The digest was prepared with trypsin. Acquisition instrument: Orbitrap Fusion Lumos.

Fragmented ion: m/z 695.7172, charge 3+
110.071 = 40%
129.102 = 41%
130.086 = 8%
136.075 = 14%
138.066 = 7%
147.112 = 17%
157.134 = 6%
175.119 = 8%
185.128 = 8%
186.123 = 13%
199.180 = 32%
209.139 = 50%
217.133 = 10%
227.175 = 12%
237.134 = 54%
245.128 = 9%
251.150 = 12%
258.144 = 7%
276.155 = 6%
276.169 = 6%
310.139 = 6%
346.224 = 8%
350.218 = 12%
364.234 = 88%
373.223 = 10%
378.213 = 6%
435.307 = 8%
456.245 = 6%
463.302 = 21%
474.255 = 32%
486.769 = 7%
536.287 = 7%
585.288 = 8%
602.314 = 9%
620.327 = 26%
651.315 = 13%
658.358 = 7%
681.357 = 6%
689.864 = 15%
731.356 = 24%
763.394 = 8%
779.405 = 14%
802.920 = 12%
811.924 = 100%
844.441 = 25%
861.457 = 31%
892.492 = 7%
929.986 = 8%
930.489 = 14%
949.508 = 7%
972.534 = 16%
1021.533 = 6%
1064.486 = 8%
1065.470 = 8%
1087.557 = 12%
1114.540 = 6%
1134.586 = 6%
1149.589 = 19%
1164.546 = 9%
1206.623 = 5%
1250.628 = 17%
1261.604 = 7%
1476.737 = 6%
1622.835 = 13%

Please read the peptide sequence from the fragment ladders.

A neutral mass of 2084.130 Da follows from the precursor at m/z 695.7172 with charge 3+.

y ions in order from the C-terminus, measured from water plus a proton (19.018):
y1 147.112: +128.094 = K
y2 276.155: +129.043 = E
y4 474.255: +198.100 = a gap that may be P + T (this step gives no order)
y5 602.314: +128.059 = Q
y6 731.356: +129.042 = E
y7 844.441: +113.085 = L/I
y8 972.534: +128.093 = K
y9 1087.557: +115.023 = D
y10 1250.628: +163.071 = Y
y? 1622.835: +372.207 = a gap that this step does not resolve
Last y ion to MH+: 462.30 = a gap that this step does not resolve

The b ions, taken from the N-terminus, build up from a proton (1.007):
b2 227.175: +226.168 = a mass that would fit L/I + L/I
b3 364.234: +137.059 = H
b4 463.302: +99.068 = V

The steps fix <226.168>HV<372.207>YDKLEQ<198.100>EK, where a mass stands for residues that they leave open. Each L may be isoleucine.

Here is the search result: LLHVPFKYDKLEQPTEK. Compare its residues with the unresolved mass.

LL weighs 226.168, for the gap of 226.168.
PFK weighs 372.216, for the gap of 372.207.
PT weighs 198.100, for the gap of 198.100.
The whole peptide comes to 2084.131 Da, against 2084.130 measured.

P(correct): 99%
Annotated peaks:
mz,ion
811.92,y(13)++
364.23,b(3)+
237.13,internal-HV
209.14,internal-HV-CO
129.10,y(1)-H2O+
110.07,Imm-H
474.26,y(4)+
199.18,a(2)+
861.46,y(14)++
620.33,y(15)+++
844.44,y(7)+
731.36,y(6)+
463.30,b(4)+
1250.63,y(10)+
147.11,y(1)+
972.53,y(8)+
689.86,y(11)++
930.49,y(15)++ isotope
779.41,internal-PFKYDK
136.08,Imm-Y
1622.84,y(13)+
651.32,internal-PFKYD
1087.56,y(9)+
251.15,internal-LH
227.18,b(2)+
802.92,y(13)-H2O++
350.22,internal-LHV
373.22,internal-PFK
217.13,internal-PF-CO
245.13,internal-PF
602.31,y(5)+
130.09,y(1)-NH3+
346.22,b(3)-H2O+
435.31,a(4)+
763.39,y(12)++
585.29,y(5)-NH3+
929.99,y(15)++
536.29,internal-PFKY
258.14,y(2)-H2O+
486.77,y(8)++
276.16,y(2)+
456.25,y(4)-H2O+
276.17,internal-FK